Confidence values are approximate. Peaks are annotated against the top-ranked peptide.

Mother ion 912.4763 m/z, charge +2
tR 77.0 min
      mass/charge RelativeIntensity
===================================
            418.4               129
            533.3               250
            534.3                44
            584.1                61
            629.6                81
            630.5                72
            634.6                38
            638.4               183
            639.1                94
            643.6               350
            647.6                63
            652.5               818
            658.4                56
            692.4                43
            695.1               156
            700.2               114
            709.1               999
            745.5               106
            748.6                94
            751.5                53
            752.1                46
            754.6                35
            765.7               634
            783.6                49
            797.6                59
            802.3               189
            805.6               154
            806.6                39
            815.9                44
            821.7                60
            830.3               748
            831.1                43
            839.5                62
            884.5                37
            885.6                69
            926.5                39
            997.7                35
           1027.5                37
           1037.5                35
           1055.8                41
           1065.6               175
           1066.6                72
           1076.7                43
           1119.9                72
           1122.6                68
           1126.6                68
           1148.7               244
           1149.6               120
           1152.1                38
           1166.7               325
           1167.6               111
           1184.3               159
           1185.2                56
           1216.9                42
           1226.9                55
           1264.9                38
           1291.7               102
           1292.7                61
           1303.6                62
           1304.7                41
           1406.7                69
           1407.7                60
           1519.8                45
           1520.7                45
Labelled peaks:
658.4: y5
1076.7: y9
1291.7: y11 +TN
1406.7: y12 +D
418.4: b1 +(itraq8)-L
533.3: b2 +D
748.6: b4 +TN
805.6: b5 +G
1065.6: b7 +PY
1166.7: b8 +T
1303.6: b9 +H
652.5: b9++
709.1: b10++ +L
765.7: b11++ +I
830.3: b12++ +E
695.1: y12-H2O++
884.5: b6-H2O
885.6: b6-NH3
1148.7: b8-H2O
643.6: b9-H2O++
534.3: b2 isotope
806.6: b5 isotope
1066.6: b7 isotope
1167.6: b8 isotope
1292.7: y11 isotope
1304.7: b9 isotope
1407.7: y12 isotope
Candidate: (itraq8)-LDTNGPYTHLIEF - confident, 99%
Mods: an iTRAQ 8-plex tag on the N-terminus | Mass error: -1.5 ppm | Intensity explained: 70% | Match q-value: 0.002 | Precursor neutral mass: 1822.938 Da

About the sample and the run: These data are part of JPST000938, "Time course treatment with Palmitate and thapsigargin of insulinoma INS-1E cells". Biological source: Rattus rattus. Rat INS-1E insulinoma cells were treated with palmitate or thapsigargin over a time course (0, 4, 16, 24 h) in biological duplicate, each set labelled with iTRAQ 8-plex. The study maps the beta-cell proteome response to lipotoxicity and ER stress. Conditions of this sample: material: INS-1E insulinoma cells; strain: INS-1E. The digest was prepared with trypsin. Mass spectrometer: LTQ Orbitrap Velos. Fragmentation method: CID. Fragments were measured at unit resolution, so match them within 0.5 m/z.